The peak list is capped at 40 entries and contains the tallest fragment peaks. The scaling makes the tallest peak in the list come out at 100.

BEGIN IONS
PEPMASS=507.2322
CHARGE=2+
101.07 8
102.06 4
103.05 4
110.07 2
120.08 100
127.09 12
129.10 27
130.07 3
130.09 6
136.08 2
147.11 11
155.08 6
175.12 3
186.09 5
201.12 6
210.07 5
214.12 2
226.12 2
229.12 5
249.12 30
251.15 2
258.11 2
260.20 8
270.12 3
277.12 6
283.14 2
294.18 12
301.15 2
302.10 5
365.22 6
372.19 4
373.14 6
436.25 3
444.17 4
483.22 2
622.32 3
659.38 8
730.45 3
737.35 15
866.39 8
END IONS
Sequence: FEDDAAAFK (99%)
Formula: C46H64N10O16; Precursor mass error: -0.3 ppm; Explained intensity: 70%; Species: Bacillus subtilis; Measured neutral mass: 1012.450 Da; Order not fixed by the main ion series: D4-A5
Assigned peaks: y1 +K = 147.11 | y2 +F = 294.18 | y3 +A = 365.22 | y4 +A = 436.25 | y6 +DA = 622.32 | y7 +D = 737.35 | y8 +E = 866.39 | b2 +FE = 277.12 | y1-18 = 129.10 | y1-17 = 130.09 | a2 = 249.12 | int. AAA = 214.12 | int. DAA = 258.11 | int. DDA = 302.10 | int. DDAA = 373.14 | E immonium = 102.06 | F immonium = 120.08

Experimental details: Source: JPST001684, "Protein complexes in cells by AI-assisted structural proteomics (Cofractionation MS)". Origin (species): Bacillus subtilis subsp. subtilis str. 168. The sample: strain: 168. Protease: trypsin. Instrument for these spectra: Q Exactive.